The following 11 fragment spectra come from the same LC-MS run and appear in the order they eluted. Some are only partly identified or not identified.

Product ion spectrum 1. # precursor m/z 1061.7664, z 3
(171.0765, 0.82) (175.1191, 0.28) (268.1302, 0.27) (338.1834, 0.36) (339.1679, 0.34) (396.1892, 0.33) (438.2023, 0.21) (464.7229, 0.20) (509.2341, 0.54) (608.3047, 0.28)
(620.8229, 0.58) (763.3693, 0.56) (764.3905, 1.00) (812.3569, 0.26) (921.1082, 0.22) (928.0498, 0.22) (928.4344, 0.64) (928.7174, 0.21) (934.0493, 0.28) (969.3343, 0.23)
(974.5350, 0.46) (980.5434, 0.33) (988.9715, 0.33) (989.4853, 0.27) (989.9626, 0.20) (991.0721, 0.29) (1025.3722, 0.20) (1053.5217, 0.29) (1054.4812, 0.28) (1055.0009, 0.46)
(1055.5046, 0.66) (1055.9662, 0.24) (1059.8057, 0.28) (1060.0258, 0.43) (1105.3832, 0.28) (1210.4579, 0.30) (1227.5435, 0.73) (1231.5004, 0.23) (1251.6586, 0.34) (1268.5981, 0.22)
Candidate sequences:
1. SEC(+57.02)C(+57.02)C(+57.02)DGGRGWGHQC(+57.02)ELC(+57.02)PLPGTAQYK 60%
Fragment ions: 764.3905: y7, 974.5350: y9, 1025.3722: b17^2, 1105.3832: b18^2, 1210.4579: b20^2

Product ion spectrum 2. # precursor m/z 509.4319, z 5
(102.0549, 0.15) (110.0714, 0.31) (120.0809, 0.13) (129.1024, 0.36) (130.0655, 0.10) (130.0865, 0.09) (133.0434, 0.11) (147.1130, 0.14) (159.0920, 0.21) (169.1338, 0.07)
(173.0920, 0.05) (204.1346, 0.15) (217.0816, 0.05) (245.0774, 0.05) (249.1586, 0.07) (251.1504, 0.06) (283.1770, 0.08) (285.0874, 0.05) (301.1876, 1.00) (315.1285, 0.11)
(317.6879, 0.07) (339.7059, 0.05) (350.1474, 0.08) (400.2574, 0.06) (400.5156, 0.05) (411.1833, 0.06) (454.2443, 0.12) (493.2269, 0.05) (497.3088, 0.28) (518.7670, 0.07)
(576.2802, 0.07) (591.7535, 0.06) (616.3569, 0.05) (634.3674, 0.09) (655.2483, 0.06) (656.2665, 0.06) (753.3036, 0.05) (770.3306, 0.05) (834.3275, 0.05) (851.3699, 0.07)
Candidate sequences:
1. M(+15.99)EHC(+57.02)FLKWDEDEC(+57.02)IHPVPGK 98%
Monoisotopic mass: 2542.1079 Da
Error: +6.0 ppm
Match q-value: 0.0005
Protein match: Fibrillin-2 (Fbn2, Q61555)
Fragment ions: 102.0549: E immonium, 110.0714: H immonium, 120.0809: F immonium, 129.1024: y1-H2O, 130.0865: y1-NH3, 133.0434: C(cam) immonium, 147.1130: y1, 159.0920: W immonium, 204.1346: y2, 217.0816: internal DE-CO, 245.0774: internal DE, 249.1586: y5^2, 251.1504: internal IH, 283.1770: y3-H2O, 301.1876: y3, 317.6879: y6^2, 350.1474: b3-CH4SO, 400.2574: y4, 411.1833: internal C(+57.02)IH, 454.2443: y8^2, 497.3088: y5, 518.7670: y9^2, 576.2802: y10^2, 634.3674: y6, 770.3306: b6-CH4SO, 834.3275: b6

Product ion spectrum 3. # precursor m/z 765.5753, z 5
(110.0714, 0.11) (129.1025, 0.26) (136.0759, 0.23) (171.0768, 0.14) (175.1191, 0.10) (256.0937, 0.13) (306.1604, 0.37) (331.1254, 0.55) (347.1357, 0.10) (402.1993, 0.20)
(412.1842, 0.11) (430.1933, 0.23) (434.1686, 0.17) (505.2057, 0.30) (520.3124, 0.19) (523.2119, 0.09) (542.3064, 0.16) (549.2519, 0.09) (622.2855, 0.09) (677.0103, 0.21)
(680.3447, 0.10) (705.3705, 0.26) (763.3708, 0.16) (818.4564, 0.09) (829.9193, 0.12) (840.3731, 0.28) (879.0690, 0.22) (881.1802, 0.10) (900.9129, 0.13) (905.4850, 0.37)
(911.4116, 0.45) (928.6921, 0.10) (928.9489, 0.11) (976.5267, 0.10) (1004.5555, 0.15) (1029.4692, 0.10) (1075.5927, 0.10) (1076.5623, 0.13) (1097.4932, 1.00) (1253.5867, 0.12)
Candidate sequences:
1. LSKDELVKFEPGQSHAGVVQYSHNQMQEHVDMR 60%
Fragment ions: 110.0714: H immonium, 136.0759: Y immonium, 175.1191: y1, 306.1604: y2, 879.0690: y23^3, 1029.4692: y17^2

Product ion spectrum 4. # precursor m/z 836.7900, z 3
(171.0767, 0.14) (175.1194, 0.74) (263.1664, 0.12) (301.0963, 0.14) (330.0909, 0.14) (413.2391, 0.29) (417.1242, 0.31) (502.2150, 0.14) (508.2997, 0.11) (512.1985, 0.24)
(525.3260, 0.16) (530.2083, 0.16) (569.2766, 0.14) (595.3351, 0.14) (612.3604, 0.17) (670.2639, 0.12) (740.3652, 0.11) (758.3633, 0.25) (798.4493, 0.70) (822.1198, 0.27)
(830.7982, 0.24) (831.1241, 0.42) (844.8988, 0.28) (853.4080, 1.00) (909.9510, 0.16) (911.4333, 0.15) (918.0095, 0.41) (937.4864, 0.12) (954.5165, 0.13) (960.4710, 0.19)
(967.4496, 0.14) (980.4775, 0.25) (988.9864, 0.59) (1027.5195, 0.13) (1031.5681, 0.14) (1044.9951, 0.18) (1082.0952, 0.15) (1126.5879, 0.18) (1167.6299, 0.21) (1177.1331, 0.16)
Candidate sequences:
1. DTLTSRPAQGVITTLENVSPPRR 90%
Monoisotopic mass: 2507.3456 Da
Error: +1.0 ppm
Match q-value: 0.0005
Protein match: Fibronectin (Fn1, P11276)
Fragment ions: 175.1194: y1, 263.1664: y4^2, 413.2391: y7^2, 508.2997: y4-NH3, 525.3260: y4, 595.3351: y5-NH3, 612.3604: y5, 798.4493: y22^3, 830.7982: prec-H2O^3, 831.1241: prec-NH3^3, 918.0095: y17^2, 937.4864: y8-NH3, 954.5165: y8, 1027.5195: b10, 1126.5879: b11, 1167.6299: b22^2

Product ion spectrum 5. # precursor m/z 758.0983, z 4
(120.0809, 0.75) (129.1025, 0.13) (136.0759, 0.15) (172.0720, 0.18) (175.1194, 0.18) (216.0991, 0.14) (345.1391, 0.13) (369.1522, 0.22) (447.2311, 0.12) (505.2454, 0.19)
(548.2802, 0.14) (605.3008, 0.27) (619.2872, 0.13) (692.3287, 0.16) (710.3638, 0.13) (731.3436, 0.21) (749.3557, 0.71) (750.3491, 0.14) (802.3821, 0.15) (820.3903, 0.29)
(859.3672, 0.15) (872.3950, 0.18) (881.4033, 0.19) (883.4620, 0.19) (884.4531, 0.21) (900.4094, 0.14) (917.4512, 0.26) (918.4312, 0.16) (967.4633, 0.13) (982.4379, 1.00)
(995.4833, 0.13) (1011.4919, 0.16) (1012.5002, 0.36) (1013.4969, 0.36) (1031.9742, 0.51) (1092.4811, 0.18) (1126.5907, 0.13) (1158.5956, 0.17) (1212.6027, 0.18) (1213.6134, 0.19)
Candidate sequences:
1. VFDMELHPSC(+57.02)RYDALEVFAGSGTSGQR 90%
Monoisotopic mass: 3028.3807 Da
Error: -5.5 ppm
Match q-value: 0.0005
Protein match: Procollagen C-endopeptidase enhancer 1 (Pcolce, Q61398)
Fragment ions: 120.0809: F immonium, 136.0759: Y immonium, 175.1194: y1, 216.0991: internal AGS, 447.2311: y4, 548.2802: y5, 605.3008: y6, 692.3287: y7, 731.3436: y8-H2O, 749.3557: y8, 802.3821: y9-H2O, 820.3903: y9, 872.3950: b7, 967.4633: y10, 982.4379: b16^2, 1031.9742: b17^2

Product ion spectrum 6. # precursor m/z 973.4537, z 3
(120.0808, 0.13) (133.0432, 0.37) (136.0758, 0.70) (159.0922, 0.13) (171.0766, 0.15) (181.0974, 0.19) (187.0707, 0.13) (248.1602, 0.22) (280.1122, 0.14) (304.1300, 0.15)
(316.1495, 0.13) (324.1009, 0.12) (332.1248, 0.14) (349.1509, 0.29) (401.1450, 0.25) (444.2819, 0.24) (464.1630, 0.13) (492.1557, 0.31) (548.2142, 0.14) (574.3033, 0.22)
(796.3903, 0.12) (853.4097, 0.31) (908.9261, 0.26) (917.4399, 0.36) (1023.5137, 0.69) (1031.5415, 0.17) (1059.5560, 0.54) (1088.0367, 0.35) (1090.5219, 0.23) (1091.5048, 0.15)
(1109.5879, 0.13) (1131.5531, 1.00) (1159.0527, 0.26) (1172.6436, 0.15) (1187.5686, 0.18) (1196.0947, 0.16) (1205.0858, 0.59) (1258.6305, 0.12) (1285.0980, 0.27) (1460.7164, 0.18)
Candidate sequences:
1. EGYC(+57.02)FSEVLQNMC(+57.02)QIGSSNRNPVTK 90%
Monoisotopic mass: 2917.3157 Da
Error: +8.1 ppm
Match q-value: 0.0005
Protein match: Fibrillin-1 (Fbn1, Q61554)
Fragment ions: 120.0808: F immonium, 133.0432: C(cam) immonium, 136.0758: Y immonium, 187.0707: b2, 248.1602: y2, 316.1495: internal SEV, 324.1009: internal YC(+57.02), 332.1248: b3-H2O, 444.2819: y4, 492.1557: b4-H2O, 796.3903: y14^2, 853.4097: y15^2, 908.9261: y16-NH3^2, 917.4399: y16^2, 1023.5137: y18^2, 1059.5560: y10, 1088.0367: y19^2, 1131.5531: y20^2, 1172.6436: y11, 1205.0858: y21^2, 1285.0980: y22^2, 1460.7164: y13

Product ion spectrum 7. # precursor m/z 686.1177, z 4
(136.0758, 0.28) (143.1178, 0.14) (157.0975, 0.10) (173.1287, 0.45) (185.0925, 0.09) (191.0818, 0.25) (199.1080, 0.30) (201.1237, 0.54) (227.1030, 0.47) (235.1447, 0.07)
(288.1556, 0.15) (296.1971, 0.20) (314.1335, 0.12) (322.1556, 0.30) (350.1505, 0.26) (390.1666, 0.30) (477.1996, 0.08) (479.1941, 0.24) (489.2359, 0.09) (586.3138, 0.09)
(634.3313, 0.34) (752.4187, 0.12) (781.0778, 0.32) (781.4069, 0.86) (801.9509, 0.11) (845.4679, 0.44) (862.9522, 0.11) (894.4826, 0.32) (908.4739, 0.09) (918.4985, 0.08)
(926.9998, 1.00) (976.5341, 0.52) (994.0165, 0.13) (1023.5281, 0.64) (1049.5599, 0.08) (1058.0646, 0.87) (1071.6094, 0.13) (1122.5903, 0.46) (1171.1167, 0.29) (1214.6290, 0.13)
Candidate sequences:
1. ISLSPEYVYSVSTFRELPRLEQK 90%
Monoisotopic mass: 2740.4436 Da
Error: -0.7 ppm
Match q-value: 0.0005
Protein match: Collagen alpha-3(VI) chain (Col6a3, E9PWQ3)
Fragment ions: 136.0758: Y immonium, 157.0975: internal SP-CO, 173.1287: a2, 185.0925: internal SP, 199.1080: internal PE-CO, 201.1237: b2, 227.1030: internal PE, 288.1556: internal SLS, 296.1971: b3-H2O, 314.1335: internal SPE, 390.1666: internal PEY, 477.1996: internal SPEY, 489.2359: internal PEYV, 752.4187: y12^2, 781.0778: y19^3, 781.4069: y19^3 M+1, 801.9509: y13^2, 845.4679: y14^2, 926.9998: y15^2, 976.5341: y16^2, 1049.5599: y17-NH3^2, 1058.0646: y17^2, 1122.5903: y18^2, 1171.1167: y19^2, 1214.6290: y20^2

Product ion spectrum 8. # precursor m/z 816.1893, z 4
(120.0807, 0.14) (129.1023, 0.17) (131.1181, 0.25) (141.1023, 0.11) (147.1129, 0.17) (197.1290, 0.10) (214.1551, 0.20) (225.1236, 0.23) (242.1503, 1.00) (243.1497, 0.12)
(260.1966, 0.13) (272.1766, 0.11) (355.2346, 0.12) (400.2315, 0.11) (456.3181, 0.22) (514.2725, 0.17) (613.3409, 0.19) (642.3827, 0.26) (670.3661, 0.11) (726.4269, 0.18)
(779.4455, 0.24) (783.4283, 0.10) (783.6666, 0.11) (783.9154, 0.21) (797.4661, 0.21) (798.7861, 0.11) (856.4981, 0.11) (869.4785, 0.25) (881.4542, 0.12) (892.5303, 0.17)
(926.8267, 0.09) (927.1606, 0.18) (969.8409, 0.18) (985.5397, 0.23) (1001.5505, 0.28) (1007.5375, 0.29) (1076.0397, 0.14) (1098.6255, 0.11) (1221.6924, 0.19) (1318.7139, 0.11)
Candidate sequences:
1. IQIEGDPDFRLIKEGETVTEVIHGEPVIK 90%
Monoisotopic mass: 3260.7293 Da
Error: -0.4 ppm
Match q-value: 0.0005
Protein match: Periostin (Postn, Q62009)
Fragment ions: 120.0807: F immonium, 129.1023: y1-H2O, 147.1129: y1, 197.1290: internal PV, 214.1551: a2, 225.1236: b2-NH3, 242.1503: b2, 260.1966: y2, 355.2346: b3, 456.3181: y4, 642.3827: y6, 779.4455: y7, 798.7861: y21^3, 869.4785: y23^3, 892.5303: y8, 926.8267: y25^3, 927.1606: y25^3 M+1, 969.8409: y26^3, 1007.5375: y27^3, 1221.6924: y11
Apparently also in the isolation window: LWSQEMLDQGYITTLSGHTLR (3+), giving 670.3661: y6, 985.5397: y9, 1098.6255: y10, 1318.7139: y12

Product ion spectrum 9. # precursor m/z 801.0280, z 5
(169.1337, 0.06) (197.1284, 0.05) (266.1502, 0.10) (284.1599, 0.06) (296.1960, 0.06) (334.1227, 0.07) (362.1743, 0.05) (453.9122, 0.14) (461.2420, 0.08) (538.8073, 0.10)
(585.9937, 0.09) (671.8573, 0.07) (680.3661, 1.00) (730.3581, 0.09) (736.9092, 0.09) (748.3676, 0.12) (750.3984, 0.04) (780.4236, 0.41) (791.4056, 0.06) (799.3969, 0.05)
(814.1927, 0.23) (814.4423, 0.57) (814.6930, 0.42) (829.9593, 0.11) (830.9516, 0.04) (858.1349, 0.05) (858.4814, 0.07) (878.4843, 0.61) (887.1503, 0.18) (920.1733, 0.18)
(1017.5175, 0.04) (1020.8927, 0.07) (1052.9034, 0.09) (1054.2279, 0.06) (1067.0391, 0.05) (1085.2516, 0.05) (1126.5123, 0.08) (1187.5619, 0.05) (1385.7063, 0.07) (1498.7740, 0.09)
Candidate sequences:
1. VTIM(+15.99)WTPPDSVVSGYRVEVLPVSLPGEHGQRLPVNR 90%
Monoisotopic mass: 4000.0993 Da
Error: +1.1 ppm
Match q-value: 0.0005
Protein match: Fibronectin (Fn1, P11276)
Fragment ions: 169.1337: internal PV-CO, 197.1284: internal PV, 266.1502: internal PVS-H2O, 284.1599: internal PVS, 296.1960: b3-H2O, 334.1227: internal M(+15.99)W, 362.1743: internal TIM(+15.99), 453.9122: y12^3, 461.2420: b4, 538.8073: y9^2, 585.9937: y16^3, 671.8573: y12-NH3^2, 680.3661: y12^2, 730.3581: b6-H2O, 736.9092: y13^2, 748.3676: b6, 780.4236: y14^2, 829.9593: y15^2, 858.1349: y23^3, 878.4843: y16^2, 887.1503: y24^3, 920.1733: y25^3, 1052.9034: y29^3, 1067.0391: b19^2, 1085.2516: y30^3, 1126.5123: b10-H2O

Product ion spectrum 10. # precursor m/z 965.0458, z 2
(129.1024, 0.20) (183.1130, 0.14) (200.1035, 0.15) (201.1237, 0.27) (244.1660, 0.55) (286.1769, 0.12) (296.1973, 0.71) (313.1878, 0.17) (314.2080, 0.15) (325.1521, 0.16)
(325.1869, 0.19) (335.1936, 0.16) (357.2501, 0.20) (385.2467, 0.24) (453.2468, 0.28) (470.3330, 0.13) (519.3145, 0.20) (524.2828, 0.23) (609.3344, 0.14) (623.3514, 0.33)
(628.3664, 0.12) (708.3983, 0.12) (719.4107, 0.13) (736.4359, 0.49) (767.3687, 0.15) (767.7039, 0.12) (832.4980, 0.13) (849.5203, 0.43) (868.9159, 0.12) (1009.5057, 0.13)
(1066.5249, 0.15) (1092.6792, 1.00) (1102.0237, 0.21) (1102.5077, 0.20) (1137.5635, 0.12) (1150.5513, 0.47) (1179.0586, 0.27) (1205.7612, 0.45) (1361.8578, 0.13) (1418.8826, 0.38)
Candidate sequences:
1. KSALLDSIQNLQVALTSK 60%
Fragment ions: 129.1024: y1-H2O, 335.1936: y3, 519.3145: y5, 628.3664: b6

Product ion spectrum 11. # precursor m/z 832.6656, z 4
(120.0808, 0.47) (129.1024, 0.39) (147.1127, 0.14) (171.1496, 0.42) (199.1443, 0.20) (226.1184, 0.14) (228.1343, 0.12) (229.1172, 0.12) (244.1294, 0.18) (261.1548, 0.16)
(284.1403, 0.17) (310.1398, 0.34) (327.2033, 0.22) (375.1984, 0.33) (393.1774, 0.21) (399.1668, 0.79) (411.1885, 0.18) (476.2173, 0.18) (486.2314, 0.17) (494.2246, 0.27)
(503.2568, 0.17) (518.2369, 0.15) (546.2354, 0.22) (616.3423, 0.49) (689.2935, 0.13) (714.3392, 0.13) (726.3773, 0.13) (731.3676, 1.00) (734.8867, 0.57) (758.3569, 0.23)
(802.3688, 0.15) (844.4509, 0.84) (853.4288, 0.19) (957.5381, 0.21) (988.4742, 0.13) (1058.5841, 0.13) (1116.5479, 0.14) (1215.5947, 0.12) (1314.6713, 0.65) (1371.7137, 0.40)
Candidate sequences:
1. VVQC(+57.02)SDLGLDKVPWDFPPDTTLLDLQNNK 99%
Monoisotopic mass: 3326.6493 Da
Error: -4.8 ppm
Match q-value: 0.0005
Protein match: Decorin (Dcn, P28654)
Fragment ions: 120.0808: F immonium, 129.1024: y1-H2O, 147.1127: y1, 171.1496: a2, 199.1443: b2, 228.1343: internal VQ, 229.1172: internal DL, 244.1294: y2-NH3, 261.1548: y2, 284.1403: internal PW, 310.1398: internal PPD, 327.2033: b3, 375.1984: y3, 399.1668: internal PWD, 411.1885: internal PPDT, 486.2314: y4-NH3, 503.2568: y4, 546.2354: internal PWDF, 616.3423: y5, 689.2935: b6, 714.3392: y6-NH3, 726.3773: y13-NH3^2, 731.3676: y6, 734.8867: y13^2, 802.3688: b7, 844.4509: y7, 957.5381: y8, 1058.5841: y9, 1215.5947: b11, 1314.6713: b12, 1371.7137: y12

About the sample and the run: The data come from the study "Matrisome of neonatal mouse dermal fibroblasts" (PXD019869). Sample: Mus musculus. Fibroblast-derived ECM decellularized (Triton X-100, ammonium hydroxide), solubilized in 8 M urea/DTT, deglycosylated, Lys-C/trypsin digested; nanoLC C18 120-min gradient, Orbitrap Velos Pro, data-dependent top-10 HCD. Conditions of this sample: material: extracellular matrix deposited by neonatal dermal fibroblasts; genotype: wild type; extract: decellularized matrix, urea solubilized, deglycosylated, Lys-C/trypsin digest. Digestion protease: trypsin. Spectra were acquired on LTQ Orbitrap Velos.